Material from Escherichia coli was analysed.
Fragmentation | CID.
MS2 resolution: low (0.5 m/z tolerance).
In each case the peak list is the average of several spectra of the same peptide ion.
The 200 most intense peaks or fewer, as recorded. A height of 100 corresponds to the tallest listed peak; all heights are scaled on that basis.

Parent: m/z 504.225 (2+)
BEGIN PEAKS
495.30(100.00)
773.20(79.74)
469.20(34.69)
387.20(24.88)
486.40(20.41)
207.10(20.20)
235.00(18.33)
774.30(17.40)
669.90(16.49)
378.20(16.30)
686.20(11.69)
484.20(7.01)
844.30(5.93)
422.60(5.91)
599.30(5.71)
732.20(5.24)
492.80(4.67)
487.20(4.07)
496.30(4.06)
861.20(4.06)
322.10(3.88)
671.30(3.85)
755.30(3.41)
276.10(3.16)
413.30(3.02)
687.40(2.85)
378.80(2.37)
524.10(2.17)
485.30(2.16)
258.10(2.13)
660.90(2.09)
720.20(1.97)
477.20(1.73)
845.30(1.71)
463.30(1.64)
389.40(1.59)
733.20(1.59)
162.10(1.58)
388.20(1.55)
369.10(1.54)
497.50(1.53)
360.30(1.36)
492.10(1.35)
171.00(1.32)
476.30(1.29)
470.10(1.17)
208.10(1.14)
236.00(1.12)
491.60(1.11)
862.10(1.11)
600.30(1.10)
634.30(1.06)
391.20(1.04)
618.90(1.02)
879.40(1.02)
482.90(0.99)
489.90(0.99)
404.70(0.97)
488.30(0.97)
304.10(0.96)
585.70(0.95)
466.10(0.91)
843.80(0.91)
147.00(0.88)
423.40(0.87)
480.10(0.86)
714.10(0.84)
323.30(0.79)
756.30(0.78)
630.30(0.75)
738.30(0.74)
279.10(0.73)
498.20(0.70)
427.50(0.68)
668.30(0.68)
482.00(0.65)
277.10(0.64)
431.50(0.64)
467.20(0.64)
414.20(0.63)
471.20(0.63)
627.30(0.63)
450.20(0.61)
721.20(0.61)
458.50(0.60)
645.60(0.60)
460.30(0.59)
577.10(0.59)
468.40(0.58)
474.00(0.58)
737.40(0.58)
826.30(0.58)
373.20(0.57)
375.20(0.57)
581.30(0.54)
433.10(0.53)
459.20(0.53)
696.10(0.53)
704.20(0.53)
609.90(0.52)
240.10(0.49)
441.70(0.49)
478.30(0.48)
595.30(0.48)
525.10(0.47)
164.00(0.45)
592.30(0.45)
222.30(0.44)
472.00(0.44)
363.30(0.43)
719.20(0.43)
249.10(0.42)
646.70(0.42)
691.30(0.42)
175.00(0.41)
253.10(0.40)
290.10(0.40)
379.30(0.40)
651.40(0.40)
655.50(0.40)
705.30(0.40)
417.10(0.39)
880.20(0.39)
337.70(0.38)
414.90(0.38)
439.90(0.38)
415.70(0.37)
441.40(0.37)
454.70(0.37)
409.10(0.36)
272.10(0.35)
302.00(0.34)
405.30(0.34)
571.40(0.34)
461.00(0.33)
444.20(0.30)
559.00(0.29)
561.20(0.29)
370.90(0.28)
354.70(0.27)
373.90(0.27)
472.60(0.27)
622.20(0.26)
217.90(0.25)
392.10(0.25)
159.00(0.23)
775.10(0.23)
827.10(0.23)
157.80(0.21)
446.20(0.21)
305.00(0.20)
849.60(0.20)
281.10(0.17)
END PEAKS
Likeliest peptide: YASSDAHEK
P(correct): 0.99
Chemical formula: C42H62N12O17
Calculated mass: 1006.4356 Da
Cleavages seen: 8 of 8
Protein match: Catalase-peroxidase (katG, P13029)
Organism: Escherichia coli
Ion assignments: 495.30 -> prec-H2O^2; 773.20 -> y7; 387.20 -> y7^2; 207.10 -> a2; 235.00 -> b2; 774.30 -> y7 M+1; 378.20 -> y7-H2O^2; 686.20 -> y6; 484.20 -> y4; 844.30 -> y8; 422.60 -> y8^2; 599.30 -> y5; 732.20 -> b7; 861.20 -> b8; 322.10 -> b3; 755.30 -> y7-H2O; 276.10 -> y2; 413.30 -> y3; 524.10 -> b5; 485.30 -> y4 M+1; 258.10 -> y2-H2O; 845.30 -> y8 M+1; 733.20 -> b7 M+1; 862.10 -> b8 M+1; 600.30 -> y5 M+1; 756.30 -> y7-H2O M+1; 414.20 -> y3 M+1; 525.10 -> b5 M+1